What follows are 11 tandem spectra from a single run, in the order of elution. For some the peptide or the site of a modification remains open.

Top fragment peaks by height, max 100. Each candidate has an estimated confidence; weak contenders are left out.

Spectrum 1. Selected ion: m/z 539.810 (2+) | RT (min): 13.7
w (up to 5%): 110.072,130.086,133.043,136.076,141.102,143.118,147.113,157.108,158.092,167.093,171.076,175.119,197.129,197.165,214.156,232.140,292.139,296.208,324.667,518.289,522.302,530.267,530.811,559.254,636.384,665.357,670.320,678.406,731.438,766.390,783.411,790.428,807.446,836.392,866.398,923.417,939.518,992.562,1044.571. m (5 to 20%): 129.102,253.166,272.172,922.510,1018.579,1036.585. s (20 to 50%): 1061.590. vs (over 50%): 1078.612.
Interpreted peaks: y1 +R = 175.12, y2 +P = 272.17, y6 = 783.41, y7 +R = 939.52, b2 +(+26.02)-LR = 296.21, b4 +PE = 522.30, b5 +R = 678.41, b6 +E = 807.45, y1-H2O = 157.11, y1-NH3 = 158.09, y6-NH3 = 766.39, b6-NH3 = 790.43, precursor = 1078.61
Top candidate: (+26.02)-LRPEREPR
Match confidence: 40%
Lower-ranked matches: something else (60%)

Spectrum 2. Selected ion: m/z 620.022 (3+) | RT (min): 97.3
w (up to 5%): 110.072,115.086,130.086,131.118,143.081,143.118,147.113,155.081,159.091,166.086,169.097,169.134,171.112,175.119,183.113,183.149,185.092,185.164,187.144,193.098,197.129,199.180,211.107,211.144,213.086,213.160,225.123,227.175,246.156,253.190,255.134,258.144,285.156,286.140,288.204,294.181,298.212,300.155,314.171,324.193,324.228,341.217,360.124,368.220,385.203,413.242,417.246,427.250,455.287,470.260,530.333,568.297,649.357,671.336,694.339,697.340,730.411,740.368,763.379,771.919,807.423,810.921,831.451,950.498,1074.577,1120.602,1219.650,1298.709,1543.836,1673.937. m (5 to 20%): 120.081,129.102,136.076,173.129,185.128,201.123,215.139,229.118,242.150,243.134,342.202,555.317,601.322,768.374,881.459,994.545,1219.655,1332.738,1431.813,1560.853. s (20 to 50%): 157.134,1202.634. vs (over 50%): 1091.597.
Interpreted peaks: y1 +R = 175.12, y2 +A = 246.16, y4 +H(+57.02)Q = 568.30, y5 +E = 697.34, y6 +A = 768.37, y7 +I = 881.46, y8 +L = 994.55, y9 +P = 1091.60, y10 +Q = 1219.66, y11 +L = 1332.74, y12 +V = 1431.81, y13 +E = 1560.85, y14 +I = 1673.94, b2 +AL = 185.13, b3 +I = 298.21, b4 +E = 427.25, y9-NH3 = 1074.58, y10-NH3 = 1202.63, y10-H2O^2 = 601.32, y13-NH3 = 1543.84, y13-H2O^2 = 771.92, a2 = 157.13, int(PL-CO) = 183.15, int(VL-CO) = 185.16, int(LI-CO) = 199.18, int(EV-CO) = 201.12, int(EV-H2O) = 211.11, int(PL) = 211.14, int(VL) = 213.16, int(IE-CO) = 215.14, int(IE-H2O) = 225.12, int(LI) = 227.18, int(EV) = 229.12, int(LQ) = 242.15, int(IE) = 243.13, int(IAE) = 314.17, int(IEV-H2O) = 324.19, int(PLI) = 324.23, int(VLQ) = 341.22, int(IEV) = 342.20, int(LIEV) = 455.29, int(EVLQ) = 470.26, immonium H = 110.07
Top candidate: ALIEVLQPLIAEH(+57.02)QAR
Match confidence: 70%
Lower-ranked matches: something else (30%)

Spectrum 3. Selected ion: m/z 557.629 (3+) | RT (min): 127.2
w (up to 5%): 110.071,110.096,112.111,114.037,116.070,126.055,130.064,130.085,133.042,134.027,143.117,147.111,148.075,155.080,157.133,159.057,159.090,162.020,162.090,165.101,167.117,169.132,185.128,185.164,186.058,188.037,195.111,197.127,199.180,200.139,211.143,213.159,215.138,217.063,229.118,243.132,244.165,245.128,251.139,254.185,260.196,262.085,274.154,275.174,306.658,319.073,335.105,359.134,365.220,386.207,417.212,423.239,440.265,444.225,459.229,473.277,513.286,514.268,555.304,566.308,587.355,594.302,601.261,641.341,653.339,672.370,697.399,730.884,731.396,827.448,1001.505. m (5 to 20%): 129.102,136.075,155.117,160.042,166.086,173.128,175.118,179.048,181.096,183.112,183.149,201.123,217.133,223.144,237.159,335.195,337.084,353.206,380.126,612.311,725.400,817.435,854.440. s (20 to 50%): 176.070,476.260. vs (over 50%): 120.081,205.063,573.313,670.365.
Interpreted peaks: y1 +R = 175.12, y4 +PFG = 476.26, y5 +P = 573.31, y6 +P = 670.37, y7 +F = 817.44, b2 +(+26.02)-VK = 254.19, b3 +W = 440.27, b5 +GD = 612.31, b5^2 = 306.66, b6 +I = 725.40, b7 +E = 854.44, b8 +F = 1001.51, y4-NH3 = 459.23, y6-NH3 = 653.34, b2-NH3 = 237.16, b3-NH3 = 423.24, b5-H2O = 594.30, a6 = 697.40, int(PP-CO) = 167.12, int(PP) = 195.11, int(DI-CO) = 201.12, int(IE-CO) = 215.14, int(FP-CO) = 217.13, int(DI) = 229.12, int(IE) = 243.13, int(FP) = 245.13, int(WGD) = 359.13, immonium F = 120.08, immonium W = 159.09
Top candidate: (+26.02)-VKWGDIEFPPPFGR
Match confidence: 90%
Mods: an acetaldehyde adduct on the N-terminus
Share of listed intensity explained: 54%
Protein match: ATP-citrate synthase (ACLY, P53396)

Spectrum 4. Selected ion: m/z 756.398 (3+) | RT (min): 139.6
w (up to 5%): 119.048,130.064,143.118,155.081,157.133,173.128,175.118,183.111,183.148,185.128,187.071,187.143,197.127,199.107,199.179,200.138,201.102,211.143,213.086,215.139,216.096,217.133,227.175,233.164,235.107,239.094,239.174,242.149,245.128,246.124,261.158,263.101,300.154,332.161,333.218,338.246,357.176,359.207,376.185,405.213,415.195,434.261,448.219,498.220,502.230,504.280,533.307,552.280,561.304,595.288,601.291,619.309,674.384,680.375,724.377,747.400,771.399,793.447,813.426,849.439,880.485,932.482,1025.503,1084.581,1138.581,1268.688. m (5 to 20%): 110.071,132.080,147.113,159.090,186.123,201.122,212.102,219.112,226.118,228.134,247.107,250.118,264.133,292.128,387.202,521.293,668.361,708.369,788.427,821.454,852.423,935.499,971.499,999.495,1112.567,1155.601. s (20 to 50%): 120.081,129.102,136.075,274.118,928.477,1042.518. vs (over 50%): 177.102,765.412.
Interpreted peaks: y1 +K = 147.11, y4 +TSV = 434.26, y5 +S = 521.29, y6 +F = 668.36, y7 +P = 765.41, y8 +Y = 928.48, y9 +N = 1042.52, y10 +L = 1155.60, y11 +L = 1268.69, b2 +(+57.02)-FS = 292.13, b3 +I = 405.21, b4 +F = 552.28, b7 +GKD = 852.42, b8 +F = 999.50, b9 +L = 1112.57, y1-H2O = 129.10, y7-H2O = 747.40, y10-NH3 = 1138.58, y15-H2O^2 = 849.44, b2-H2O = 274.12, b3-H2O = 387.20, a1 = 177.10, a2 = 264.13, a8 = 971.50, a9 = 1084.58, int(SI-CO) = 173.13, int(SI-H2O) = 183.11, int(GK) = 186.12, int(LL-CO) = 199.18, int(LN-CO) = 200.14, int(SI) = 201.12, int(PF-CO) = 217.13, int(LL) = 227.18, int(LN) = 228.13, int(IF-CO) = 233.16, int(FS) = 235.11, int(PF) = 245.13, int(IF) = 261.16, int(DF) = 263.10, int(PFS) = 332.16, int(DFL) = 376.19, int(FGKD) = 448.22, int(KDFL) = 504.28, int(PFSTSV) = 619.31, immonium F = 120.08, immonium Y = 136.08
Top candidate: (+57.02)-FSIFGKDFLLNYPFSTSVK
Match confidence: 70%
Lower-ranked matches: something else (30%)

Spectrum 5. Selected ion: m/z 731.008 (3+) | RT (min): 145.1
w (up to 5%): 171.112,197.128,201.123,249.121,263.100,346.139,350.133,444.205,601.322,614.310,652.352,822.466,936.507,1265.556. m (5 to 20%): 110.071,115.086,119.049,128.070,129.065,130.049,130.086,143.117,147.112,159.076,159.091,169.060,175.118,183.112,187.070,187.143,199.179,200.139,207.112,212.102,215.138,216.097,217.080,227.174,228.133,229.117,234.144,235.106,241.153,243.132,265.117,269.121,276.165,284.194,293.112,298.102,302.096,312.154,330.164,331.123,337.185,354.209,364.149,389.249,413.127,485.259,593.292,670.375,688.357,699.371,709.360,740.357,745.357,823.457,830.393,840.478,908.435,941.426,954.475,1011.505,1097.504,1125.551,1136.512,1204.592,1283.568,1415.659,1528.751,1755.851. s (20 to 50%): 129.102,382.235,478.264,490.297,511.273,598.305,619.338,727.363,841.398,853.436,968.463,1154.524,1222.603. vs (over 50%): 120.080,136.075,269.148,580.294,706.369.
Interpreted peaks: y1 +R = 175.12, y2 +T = 276.17, y3 +L = 389.25, y4 +T = 490.30, y5 +E = 619.34, y6 +S = 706.37, y7 +F = 853.44, y8 +D = 968.46, y9 +E = 1097.50, y10 +G = 1154.52, y11 +E = 1283.57, b2 +(+26.02)-IE = 269.15, b3 +I = 382.24, b4 +E = 511.27, b5 +S = 598.31, b7 +FY = 908.44, y5-H2O = 601.32, y6-H2O = 688.36, y10-H2O = 1136.51, y11-H2O = 1265.56, b5-H2O = 580.29, b6-H2O = 727.36, a2 = 241.15, int(EG-CO) = 159.08, int(EG-H2O) = 169.06, int(EG) = 187.07, int(TL-CO) = 187.14, int(TL-H2O) = 197.13, int(SF-CO) = 207.11, int(TL) = 215.14, int(ES) = 217.08, int(SF) = 235.11, int(EI) = 243.13, int(DF) = 263.10, int(YE-CO) = 265.12, int(YE) = 293.11, int(GED) = 302.10, int(IES-H2O) = 312.15, int(IES) = 330.16, int(ESF-H2O) = 346.14, int(YEG) = 350.13, int(ESF) = 364.15, immonium F = 120.08, immonium Y = 136.08
Top candidate: (+26.02)-IEIESFYEGEDFSETLTR
Match confidence: 85%
Lower-ranked matches: something else (15%)
Mods: an acetaldehyde adduct on the N-terminus
Share of listed intensity explained: 61%
Protein match: Endoplasmic reticulum chaperone BiP (HSPA5, P11021)

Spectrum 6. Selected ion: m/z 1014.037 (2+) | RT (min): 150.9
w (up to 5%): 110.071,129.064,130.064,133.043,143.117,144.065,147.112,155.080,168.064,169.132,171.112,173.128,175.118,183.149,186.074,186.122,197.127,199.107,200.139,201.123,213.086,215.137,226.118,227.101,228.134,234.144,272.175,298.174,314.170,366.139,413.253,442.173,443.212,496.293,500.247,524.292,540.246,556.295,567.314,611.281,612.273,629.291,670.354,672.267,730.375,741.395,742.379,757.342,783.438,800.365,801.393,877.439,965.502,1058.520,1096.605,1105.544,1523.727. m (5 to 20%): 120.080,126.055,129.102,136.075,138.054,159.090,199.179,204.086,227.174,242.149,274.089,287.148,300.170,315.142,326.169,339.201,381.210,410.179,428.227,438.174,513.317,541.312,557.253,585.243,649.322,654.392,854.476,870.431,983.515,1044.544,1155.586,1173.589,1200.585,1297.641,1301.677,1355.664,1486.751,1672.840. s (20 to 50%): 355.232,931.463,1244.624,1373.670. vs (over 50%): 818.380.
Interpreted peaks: y1 +K = 147.11, y2 +S = 234.14, y3 +F = 381.21, y7 = 818.38, y8 +I = 931.46, y9 +I = 1044.54, y10 +E = 1173.59, y11 +A = 1244.62, y12 +E = 1373.67, y13 +L = 1486.75, y14 +W = 1672.84, b2 +II = 227.17, b3 +Q = 355.23, b4 +W = 541.31, b5 +L = 654.39, b6 +E = 783.44, b7 +A = 854.48, b8 +E = 983.52, b9 +I = 1096.61, y1-H2O = 129.10, y7-H2O = 800.37, y10-H2O = 1155.59, y12-H2O = 1355.66, b8-H2O = 965.50, a2 = 199.18, a4 = 513.32, int(IQ) = 242.15, int(WL-CO) = 272.18, int(QW-CO) = 287.15, int(WL) = 300.17, int(LEA) = 314.17, int(QW) = 315.14, int(IQW) = 428.23, int(PD(-18.01)GW) = 438.17, int(LEAE) = 443.21, int(WLEA) = 500.25, int(PD(-18.01)GWF) = 585.24, immonium F = 120.08, immonium W = 159.09
Top candidate: IIQWLEAEIIPD(-18.01)GWFSK
Match confidence: 85%
Lower-ranked matches: something else (15%)
Mods: dehydration on D12
Elemental formula: C99H143N21O25
Share of listed intensity explained: 65%
Protein match: Follistatin-related protein 1 (FSTL1, Q12841)

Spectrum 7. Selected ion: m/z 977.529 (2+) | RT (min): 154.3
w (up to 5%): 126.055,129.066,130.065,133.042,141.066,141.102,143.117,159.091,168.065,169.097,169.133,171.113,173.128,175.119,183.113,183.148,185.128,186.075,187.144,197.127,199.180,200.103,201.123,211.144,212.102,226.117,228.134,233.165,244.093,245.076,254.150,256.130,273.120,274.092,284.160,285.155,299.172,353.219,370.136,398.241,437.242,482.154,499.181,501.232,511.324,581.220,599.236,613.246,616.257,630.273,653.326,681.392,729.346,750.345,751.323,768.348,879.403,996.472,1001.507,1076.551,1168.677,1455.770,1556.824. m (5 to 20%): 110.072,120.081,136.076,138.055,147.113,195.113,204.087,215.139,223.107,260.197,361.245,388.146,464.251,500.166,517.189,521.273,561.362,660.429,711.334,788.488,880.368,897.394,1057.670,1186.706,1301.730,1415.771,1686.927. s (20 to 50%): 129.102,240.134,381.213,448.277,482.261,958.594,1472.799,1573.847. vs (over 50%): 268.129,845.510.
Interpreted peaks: none made
Top candidate: unknown

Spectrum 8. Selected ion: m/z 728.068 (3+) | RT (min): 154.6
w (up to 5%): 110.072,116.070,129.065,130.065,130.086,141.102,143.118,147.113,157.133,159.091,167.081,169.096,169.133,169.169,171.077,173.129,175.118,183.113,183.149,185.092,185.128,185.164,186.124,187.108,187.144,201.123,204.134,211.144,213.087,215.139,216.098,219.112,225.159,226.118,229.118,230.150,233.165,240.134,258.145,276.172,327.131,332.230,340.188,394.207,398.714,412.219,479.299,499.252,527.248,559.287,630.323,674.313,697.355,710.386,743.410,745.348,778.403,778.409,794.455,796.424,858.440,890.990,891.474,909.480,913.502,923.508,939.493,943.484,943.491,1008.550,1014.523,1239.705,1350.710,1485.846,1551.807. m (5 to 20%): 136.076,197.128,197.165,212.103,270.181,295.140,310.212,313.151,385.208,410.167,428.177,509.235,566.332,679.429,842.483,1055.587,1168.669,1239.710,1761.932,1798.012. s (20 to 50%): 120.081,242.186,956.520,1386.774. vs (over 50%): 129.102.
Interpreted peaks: y1 +K = 147.11, y2 +G = 204.13, y3 +K = 332.23, y4 +F = 479.30, y5 +S = 566.33, y7 +YI = 842.48, y8 +N = 956.52, y9 +V = 1055.59, y10 +L = 1168.67, y11 +A = 1239.71, y12 +F = 1386.77, y13 +V = 1485.85, y16 +PNT = 1798.01, b2 +(+57.02)-VL = 270.18, b3 +D = 385.21, b6 +PNT = 697.36, b7 +V = 796.42, b8 +F = 943.49, b9 +A = 1014.52, y1-NH3 = 130.09, y2-H2O = 186.12, y2-NH3 = 187.11, y8-NH3 = 939.49, y16-NH3^2 = 890.99, b7-H2O = 778.41, a1 = 129.10, a2 = 242.19, int(AL-CO) = 157.13, int(TV-CO) = 173.13, int(TV-H2O) = 183.11, int(DP-CO) = 185.09, int(AL) = 185.13, int(TV) = 201.12, int(PN) = 212.10, int(DP) = 213.09, int(NT) = 216.10, int(FA) = 219.11, int(LD) = 229.12, int(FK) = 276.17, int(PNT-H2O) = 295.14, int(PNT) = 313.15, int(DPN) = 327.13, int(PNTV) = 412.22, int(DPNT) = 428.18, int(PNTVF) = 559.29, int(PNTVFA) = 630.32, immonium F = 120.08, immonium Y = 136.08
Top candidate: (+57.02)-VLDPNTVFALVNYISFKGK
Match confidence: 75%
Lower-ranked matches: something else (25%)

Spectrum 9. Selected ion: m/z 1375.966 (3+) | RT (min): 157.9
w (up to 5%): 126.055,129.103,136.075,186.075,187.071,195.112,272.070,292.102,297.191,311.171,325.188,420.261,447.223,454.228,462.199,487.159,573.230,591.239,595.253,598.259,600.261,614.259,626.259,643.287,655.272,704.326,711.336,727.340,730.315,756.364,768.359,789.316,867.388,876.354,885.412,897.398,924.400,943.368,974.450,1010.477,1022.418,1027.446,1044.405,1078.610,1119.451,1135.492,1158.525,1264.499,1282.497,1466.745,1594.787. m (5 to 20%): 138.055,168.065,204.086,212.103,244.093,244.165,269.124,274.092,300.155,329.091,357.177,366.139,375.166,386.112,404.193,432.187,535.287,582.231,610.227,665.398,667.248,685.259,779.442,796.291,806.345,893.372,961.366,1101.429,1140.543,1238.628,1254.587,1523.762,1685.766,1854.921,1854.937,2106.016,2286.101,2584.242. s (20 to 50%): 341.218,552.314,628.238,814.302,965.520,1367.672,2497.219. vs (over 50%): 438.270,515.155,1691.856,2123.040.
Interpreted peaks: y2 +PK = 244.17, y3 +P = 341.22, y4 +P = 438.27, y5 +N = 552.31, y6 +I = 665.40, y7 +N = 779.44, y8 +W = 965.52, y9 +I = 1078.61, y10 +C(+57.02) = 1238.63, y11 +E = 1367.67, y12 +V = 1466.75, y13 +G = 1523.76, y14 +A = 1594.79, y15 +P = 1691.86, y16 +Y = 1854.92, y19 +PGN = 2123.04, y20 +Y = 2286.10, y22 +PN = 2497.22, y23 +S = 2584.24, y1-H2O = 129.10, y4-H2O = 420.26, y5-NH3 = 535.29, y19-NH3 = 2106.02, b2-NH3 = 272.07, b3-NH3 = 329.09, b4-NH3 = 386.11, b5-NH3 = 515.16, b6-NH3 = 628.24, b7-NH3 = 685.26, b8-NH3 = 814.30, b9-NH3 = 961.37, b11-NH3 = 1119.45, b12-NH3 = 1282.50, int(GE) = 187.07, int(PP) = 195.11, int(PN) = 212.10, int(GGE) = 244.09, int(PGN) = 269.12, int(GEL) = 300.16, int(INP) = 325.19, int(GGEL) = 357.18, int(PNY) = 375.17, int(NYPG) = 432.19, int(LGEF) = 447.22, int(PAGVE) = 454.23, int(SPNY) = 462.20, int(PAGVEC(+57.02)) = 614.26, int(PNYPGN) = 643.29, immonium Y = 136.08
Top candidate: QC(+57.02)GGELGEFTGYIESPNYPGNYPAGVEC(+57.02)IWNINPPPK as its M+1 isotope
Match confidence: 85%
Lower-ranked matches: Q(+0.98)C(+57.02)GGELGEFTGYIESPNYPGNYPAGVEC(+57.02)IWNINPPPK (10%)
Mods: carbamidomethylation on C2 and carbamidomethylation on C28
Elemental formula: C185H266N46O58S2
Share of listed intensity explained: 77%
Protein match: Signal peptide, CUB and EGF-like domain-containing protein 3 (SCUBE3, Q8IX30)

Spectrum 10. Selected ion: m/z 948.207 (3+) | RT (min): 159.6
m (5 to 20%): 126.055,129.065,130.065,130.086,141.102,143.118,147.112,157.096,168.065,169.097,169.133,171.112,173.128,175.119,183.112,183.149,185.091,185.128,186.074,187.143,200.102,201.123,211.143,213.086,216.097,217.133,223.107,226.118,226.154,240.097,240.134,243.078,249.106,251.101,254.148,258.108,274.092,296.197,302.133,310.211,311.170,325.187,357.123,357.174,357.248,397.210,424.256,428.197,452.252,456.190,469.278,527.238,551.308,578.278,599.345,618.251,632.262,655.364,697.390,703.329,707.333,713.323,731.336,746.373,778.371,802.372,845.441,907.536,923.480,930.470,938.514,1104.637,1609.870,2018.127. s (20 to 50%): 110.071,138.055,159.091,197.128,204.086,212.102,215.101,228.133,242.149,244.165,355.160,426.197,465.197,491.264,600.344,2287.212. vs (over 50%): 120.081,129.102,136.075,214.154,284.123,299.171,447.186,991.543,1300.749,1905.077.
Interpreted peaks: y1 +K = 147.11, y2 +P = 244.17, y3 +L = 357.25, y8 = 907.54, y14 = 1609.87, y17 +PVV = 1905.08, b1 +(+57.02)-A = 129.07, b2 +L = 242.15, b3 +G = 299.17, b5 +LG = 469.28, b7 +VE = 697.39, b9 +QL = 938.51, y1-H2O = 129.10, y1-NH3 = 130.09, y2-H2O = 226.15, a2 = 214.15, int(GLG) = 228.13, int(PVV) = 296.20, int(LPV) = 310.21, int(VEQ) = 357.17, immonium H = 110.07, immonium F = 120.08
Top candidate: (+57.02)-ALGLGVEQLPVVFEDVVLHQATILPK
Match confidence: 35%
Lower-ranked matches: something else (65%)

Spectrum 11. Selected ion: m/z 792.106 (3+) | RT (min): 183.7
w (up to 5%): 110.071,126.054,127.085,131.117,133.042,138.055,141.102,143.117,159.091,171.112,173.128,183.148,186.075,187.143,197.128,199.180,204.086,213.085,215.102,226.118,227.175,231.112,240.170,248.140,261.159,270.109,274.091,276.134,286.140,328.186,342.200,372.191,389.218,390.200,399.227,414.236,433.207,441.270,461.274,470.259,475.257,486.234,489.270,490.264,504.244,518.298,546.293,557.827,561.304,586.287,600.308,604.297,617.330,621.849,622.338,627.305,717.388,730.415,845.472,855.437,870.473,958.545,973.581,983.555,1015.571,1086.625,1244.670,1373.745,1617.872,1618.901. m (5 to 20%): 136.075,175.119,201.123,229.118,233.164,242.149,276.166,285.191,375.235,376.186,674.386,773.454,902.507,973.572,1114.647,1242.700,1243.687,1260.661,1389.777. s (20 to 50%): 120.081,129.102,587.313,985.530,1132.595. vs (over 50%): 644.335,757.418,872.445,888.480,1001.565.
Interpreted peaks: y1 +R = 175.12, y2 +T = 276.17, y3 +V = 375.24, y4 +D = 490.26, y5 +P = 587.31, y6 +G = 644.34, y7 +I = 757.42, y8 +D = 872.45, y9 +L = 985.53, y10 +F = 1132.60, y11 +Q = 1260.66, y12 +L = 1373.75, b2 +(+57.02)-VK = 285.19, b3 +E = 414.24, b4 +F = 561.30, b5 +I = 674.39, b6 +V = 773.45, b7 +D = 888.48, b8 +I = 1001.57, b9 +L = 1114.65, b9^2 = 557.83, b10 +Q = 1242.70, b11 +F = 1389.78, b13 +LD = 1617.87, y6-NH3 = 627.31, b7-H2O = 870.47, b8-H2O = 983.56, a1 = 129.10, a8 = 973.57, int(IG-CO) = 143.12, int(IG) = 171.11, int(VT-CO) = 173.13, int(IL-CO) = 199.18, int(VT) = 201.12, int(PD) = 213.09, int(VD) = 215.10, int(IL) = 227.18, int(DI) = 229.12, int(FI-CO) = 233.16, int(LQ) = 242.15, int(QF-CO) = 248.14, int(FI) = 261.16, int(GPD) = 270.11, int(QF) = 276.13, int(DIG) = 286.14, int(IVD) = 328.19, int(DIL) = 342.20, int(EFI-H2O) = 372.19, int(FLD) = 376.19, int(LQF) = 389.22, int(EFI) = 390.20, int(IVDI) = 441.27, int(DILQ) = 470.26, int(FIVD) = 475.26, int(EFIV) = 489.27, int(QFLD) = 504.24, int(KEFI) = 518.30, immonium F = 120.08
Top candidate: (+57.02)-VKEFIVDILQFLDIGPDVTR
Match confidence: 45%
Lower-ranked matches: VK(+57.02)EFIVDILQFLDIGPDVTR (25%); something else (30%)

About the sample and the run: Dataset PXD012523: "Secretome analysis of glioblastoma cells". Sampled organism(s): Homo sapiens. The peptides result from digestion with trypsin. Spectrometer: Q Exactive.